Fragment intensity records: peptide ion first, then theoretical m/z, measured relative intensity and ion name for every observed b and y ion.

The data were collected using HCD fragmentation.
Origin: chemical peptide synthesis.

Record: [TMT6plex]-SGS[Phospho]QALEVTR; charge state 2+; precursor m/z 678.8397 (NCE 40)
175.119	999	y1
276.167	200	y2
317.202	290	b1
374.224	180	b2
375.235	509	y3
504.278	140	y4
617.362	160	y5
669.281	40	b4
688.399	160	y6
740.318	150	b5
816.457	150	y7
853.402	30	b6
982.444	40	b7

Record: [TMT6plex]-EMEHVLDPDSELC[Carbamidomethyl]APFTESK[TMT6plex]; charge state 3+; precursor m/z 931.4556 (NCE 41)
359.213	170	b1
376.276	270	y1
378.681	999	b4++
428.215	270	b5++
463.308	440	y2
469.263	20	y6++
484.757	70	b6++
490.253	160	b2
542.271	549	b7++
590.797	20	b8++
592.350	200	y3
619.296	899	b3
648.311	80	b9++
691.827	30	b10++
693.398	300	y4
756.355	819	b4
840.466	140	y5
855.423	350	b5
937.519	440	y6
968.507	140	b6
1008.556	90	y7
1083.534	360	b7
1168.587	30	y8
1281.671	10	y9

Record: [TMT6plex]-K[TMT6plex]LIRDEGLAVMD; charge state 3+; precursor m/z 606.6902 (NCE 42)
134.045	100	y1
265.085	330	y2
294.218	50	b1++
350.760	80	b2++
407.302	80	b3++
485.352	90	b4++
542.866	320	b5++
587.428	90	b1
607.387	230	b6++
635.898	739	b7++
692.440	999	b8++
700.512	30	b2
727.958	609	b9++
777.493	20	b10++
813.596	20	b3
1213.767	10	b6
1270.788	90	b7
1383.872	20	b8
1454.910	20	b9

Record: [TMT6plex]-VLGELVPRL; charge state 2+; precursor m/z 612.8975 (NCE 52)
132.102	10	y1
288.203	60	y2
329.239	869	b1
385.256	350	y3
442.323	300	b2
484.324	260	y4
499.344	480	b3
597.408	60	y5
628.387	999	b4
741.471	130	b5
783.472	90	y7
840.539	10	b6
896.556	30	y8

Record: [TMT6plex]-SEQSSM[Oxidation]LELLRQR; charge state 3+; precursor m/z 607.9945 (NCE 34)
175.119	999	y1
230.143	47	y3++
286.685	59	y4++
303.178	376	y2
317.202	247	b1
343.227	611	y5++
407.748	82	y6++
446.245	752	b2
459.279	82	y3
464.290	212	y7++
574.303	799	b3
581.324	153	y9++
661.335	599	b4
685.447	153	y5
748.367	799	b5
760.403	47	b11++
824.432	106	b12++
895.403	165	b6
927.573	82	y7
1137.530	47	b8

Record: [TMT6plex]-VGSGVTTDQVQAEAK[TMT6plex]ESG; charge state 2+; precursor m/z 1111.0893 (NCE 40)
329.239	789	b1
386.260	490	b2
473.292	380	b3
530.314	939	b4
629.382	699	b5
649.372	500	y4
720.409	669	y5
730.430	430	b6
831.477	140	b7
849.452	340	y6
920.489	430	y7
946.504	999	b8
1048.547	280	y8
1074.563	490	b9
1147.616	120	y9
1173.631	210	b10
1275.674	140	y10
1301.690	210	b11
1372.727	70	b12
1390.701	40	y11
1491.749	50	y12
1501.770	90	b13
1592.797	30	y13

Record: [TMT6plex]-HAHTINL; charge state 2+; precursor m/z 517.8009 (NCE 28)
246.145	290	y2
338.690	829	b4++
359.229	150	y3
367.229	50	b1
395.232	410	b5++
438.266	220	b2
452.254	999	b6++
460.277	30	y4
575.325	260	b3
597.336	30	y5
676.373	170	b4
789.457	150	b5